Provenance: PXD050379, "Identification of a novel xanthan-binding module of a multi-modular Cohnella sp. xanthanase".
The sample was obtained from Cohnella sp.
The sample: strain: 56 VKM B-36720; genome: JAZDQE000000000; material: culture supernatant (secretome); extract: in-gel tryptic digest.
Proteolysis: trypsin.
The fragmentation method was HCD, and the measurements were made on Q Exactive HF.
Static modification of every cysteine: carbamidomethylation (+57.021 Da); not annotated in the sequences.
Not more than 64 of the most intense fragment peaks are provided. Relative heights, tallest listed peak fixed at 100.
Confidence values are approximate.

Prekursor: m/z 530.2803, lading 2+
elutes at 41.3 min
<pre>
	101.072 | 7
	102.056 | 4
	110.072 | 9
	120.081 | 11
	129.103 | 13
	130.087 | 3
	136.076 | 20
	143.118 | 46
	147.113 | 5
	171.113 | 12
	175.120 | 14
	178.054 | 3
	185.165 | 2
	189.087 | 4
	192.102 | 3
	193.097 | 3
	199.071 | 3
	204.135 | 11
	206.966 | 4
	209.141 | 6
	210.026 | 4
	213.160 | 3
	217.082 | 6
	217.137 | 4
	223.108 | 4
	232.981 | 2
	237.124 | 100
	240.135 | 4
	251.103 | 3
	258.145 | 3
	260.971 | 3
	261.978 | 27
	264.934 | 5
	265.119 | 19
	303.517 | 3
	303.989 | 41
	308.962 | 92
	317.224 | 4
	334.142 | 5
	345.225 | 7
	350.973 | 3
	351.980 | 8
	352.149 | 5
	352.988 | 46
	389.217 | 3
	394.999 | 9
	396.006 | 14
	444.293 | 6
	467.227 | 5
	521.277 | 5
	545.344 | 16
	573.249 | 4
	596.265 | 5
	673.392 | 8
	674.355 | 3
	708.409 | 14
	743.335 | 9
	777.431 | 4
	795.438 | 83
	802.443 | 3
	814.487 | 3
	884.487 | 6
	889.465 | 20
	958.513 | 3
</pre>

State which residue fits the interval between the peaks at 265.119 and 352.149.
The separation is 87.030, consistent with serine (S) at residue mass 87.032.

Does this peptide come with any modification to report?
No.

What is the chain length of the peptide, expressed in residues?
The peptide has 9 residues.

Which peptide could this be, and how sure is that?
TYSYTVGIR - 0.99

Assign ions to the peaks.
y1: 175.120
y3: 345.225
y4: 444.293
y5: 545.344
y6: 708.409
y7: 795.438
y8: 958.513
b2: 265.119
b3: 352.149
y7-H2O: 777.431
y7-H2O++: 389.217
b3-H2O: 334.142
a2: 237.124
p-H2O++: 521.277
internal TVG-H2O: 240.135
internal TVG: 258.145
imm Y: 136.076

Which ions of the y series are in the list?
y1, y3, y4, y5, y6, y7 and y8.

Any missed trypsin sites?
No site was missed.